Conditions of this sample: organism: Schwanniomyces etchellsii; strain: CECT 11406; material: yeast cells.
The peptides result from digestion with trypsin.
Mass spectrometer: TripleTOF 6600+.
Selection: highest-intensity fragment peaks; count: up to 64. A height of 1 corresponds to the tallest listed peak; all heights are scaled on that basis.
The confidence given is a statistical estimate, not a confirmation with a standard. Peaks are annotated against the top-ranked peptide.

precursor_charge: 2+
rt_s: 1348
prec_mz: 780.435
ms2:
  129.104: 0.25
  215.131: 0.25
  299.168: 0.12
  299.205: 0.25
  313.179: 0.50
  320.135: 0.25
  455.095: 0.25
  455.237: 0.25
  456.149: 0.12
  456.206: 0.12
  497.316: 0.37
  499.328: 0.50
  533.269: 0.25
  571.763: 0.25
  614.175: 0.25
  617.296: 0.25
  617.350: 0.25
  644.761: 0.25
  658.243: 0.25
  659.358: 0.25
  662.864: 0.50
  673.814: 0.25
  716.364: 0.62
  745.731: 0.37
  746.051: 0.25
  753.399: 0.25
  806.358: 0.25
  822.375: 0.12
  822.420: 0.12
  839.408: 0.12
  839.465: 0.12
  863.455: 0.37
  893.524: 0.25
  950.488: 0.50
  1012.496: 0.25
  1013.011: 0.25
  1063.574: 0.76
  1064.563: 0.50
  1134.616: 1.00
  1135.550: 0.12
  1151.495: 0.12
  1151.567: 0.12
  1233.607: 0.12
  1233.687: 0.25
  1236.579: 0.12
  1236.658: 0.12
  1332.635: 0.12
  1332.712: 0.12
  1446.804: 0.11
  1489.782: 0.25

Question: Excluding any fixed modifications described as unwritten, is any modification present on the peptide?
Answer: Yes, as follows: carbamidomethylation on C11.

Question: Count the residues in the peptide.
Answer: It contains 15 residues.

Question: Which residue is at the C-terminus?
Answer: Lysine [K].

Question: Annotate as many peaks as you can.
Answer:
m/z 499.328: y4
m/z 659.358: y5 +C[Carbamidomethyl]
m/z 863.455: y7 +GF
m/z 950.488: y8 +S
m/z 1063.574: y9 +L
m/z 1134.616: y10 +A
m/z 1233.687: y11 +V
m/z 617.350: y11++
m/z 1446.804: y14 +GGV
m/z 497.316: b6
m/z 129.104: y1-H2O

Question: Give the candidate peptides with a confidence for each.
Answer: {"IGGVVALSGFC[Carbamidomethyl]PVRK": "90%"}

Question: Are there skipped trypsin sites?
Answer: 1 missed: after R14.